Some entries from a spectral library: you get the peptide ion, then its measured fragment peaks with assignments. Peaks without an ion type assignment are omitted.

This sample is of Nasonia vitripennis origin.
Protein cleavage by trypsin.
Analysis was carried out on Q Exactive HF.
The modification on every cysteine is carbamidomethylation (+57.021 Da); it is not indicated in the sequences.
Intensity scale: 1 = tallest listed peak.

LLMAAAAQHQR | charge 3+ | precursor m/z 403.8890
[84.045,0.058] [immonium Q-NH3] [86.097,1.000] [immonium L/I] [101.071,0.051] [immonium Q]
[104.053,0.165] [immonium M] [110.071,0.128] [immonium H] [115.086,0.086] [internal-AA-CO]
[143.081,0.086] [internal-AA] [158.092,0.211] [y1-NH3] [175.090,0.178] [internal-MA-CO]
[175.119,0.407] [y1] [199.180,0.704] [a2] [203.085,0.190] [internal-MA]
[214.118,0.056] [internal-AAA] [217.136,0.109] [internal-LM-CO] [227.175,0.325] [b2]
[245.130,0.048] [internal-LM] [274.121,0.144] [internal-MAA] [303.178,0.084] [y2]
[320.169,0.082] [y5++] [355.688,0.133] [y6++] [391.205,0.146] [y7++]
[426.725,0.169] [y8++] [440.235,0.124] [y3] [568.293,0.123] [y4]
[639.329,0.203] [y5] [710.367,0.193] [y6] [781.406,0.226] [y7]
[852.439,0.182] [y8]
Probability correct: 0.99

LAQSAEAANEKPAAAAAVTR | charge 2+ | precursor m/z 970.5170
[175.120,0.093] [y1] [185.128,0.024] [b2] [276.167,0.050] [y2]
[313.188,0.067] [b3] [359.155,0.029] [internal-SAEA] [375.235,0.023] [y3]
[400.220,0.057] [b4] [446.273,0.049] [y4] [453.246,0.025] [b5-H2O]
[454.233,0.048] [b5-NH3] [471.256,0.049] [b5] [517.310,0.072] [y5]
[588.345,0.104] [y6] [600.301,0.084] [b6] [653.328,0.023] [b7-H2O]
[654.312,0.026] [b7-NH3] [659.385,0.047] [y7] [670.874,0.069] [y14++]
[671.342,0.148] [b7] [724.367,0.024] [b8-H2O] [735.396,0.064] [y15++]
[742.376,0.085] [b8] [770.910,0.085] [y16++] [814.422,0.159] [y17++]
[827.472,1.000] [y9] [856.414,0.022] [b9] [869.440,0.046] [y18-H2O++]
[869.944,0.084] [y18-NH3++] [878.453,0.108] [y18++] [913.971,0.050] [y19++]
[914.464,0.068] [y19++ M+1] [955.568,0.342] [y10] [961.513,0.127] [precursor-H2O++]
[962.001,0.250] [precursor-NH3++] [967.448,0.023] [b10-H2O] [968.441,0.025] [b10-NH3]
[985.450,0.125] [b10] [1084.607,0.224] [y11] [1113.556,0.051] [b11]
[1181.629,0.087] [y12-NH3] [1198.651,0.330] [y12] [1252.669,0.072] [y13-NH3]
[1269.690,0.342] [y13] [1323.703,0.050] [y14-NH3] [1340.728,0.251] [y14]
[1452.760,0.024] [y15-NH3] [1469.768,0.208] [y15] [1540.818,0.070] [y16]
[1627.844,0.090] [y17]
Probability correct: 0.99

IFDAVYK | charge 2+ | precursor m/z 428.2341
[72.081,0.090] [immonium V] [84.081,0.067] [immonium K-NH3] [86.097,1.000] [immonium L/I]
[88.040,0.022] [immonium D] [120.081,0.556] [immonium F] [129.102,0.102] [y1-H2O]
[130.086,0.043] [y1-NH3] [136.075,0.131] [immonium Y] [147.112,0.075] [y1]
[233.164,0.432] [a2] [261.160,0.059] [b2] [286.139,0.032] [internal-DAV]
[310.176,0.107] [y2] [334.138,0.040] [internal-FDA] [409.242,0.018] [y3]
[480.282,0.037] [y4] [595.303,0.064] [y5] [742.377,0.027] [y6]
Probability correct: 0.99

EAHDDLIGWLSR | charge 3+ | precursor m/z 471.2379
[102.055,0.070] [a1] [110.071,0.154] [immonium H] [158.092,0.064] [y1-NH3]
[159.091,0.260] [immonium W] [173.092,0.028] [a2] [175.119,0.265] [y1]
[183.113,0.034] [internal-LS-H2O] [199.180,0.140] [internal-LI-CO] [201.123,0.142] [internal-LS]
[216.114,0.112] [internal-GW-CO] [227.176,0.032] [internal-LI] [229.118,0.063] [internal-DL]
[244.109,0.186] [internal-GW] [245.126,0.047] [y2-NH3] [262.152,0.145] [y2]
[272.648,0.102] [y4-NH3++] [338.146,0.051] [b3] [368.122,0.059] [internal-HDD]
[375.234,0.482] [y3] [550.188,0.190] [b5-H2O] [561.315,0.168] [y4]
[568.198,0.276] [b5] [618.336,1.000] [y5] [653.286,0.128] [a6]
[663.269,0.080] [b6-H2O] [681.283,0.520] [b6] [731.420,0.060] [y6]
[794.368,0.033] [b7] [851.392,0.065] [b8]
Probability correct: 0.99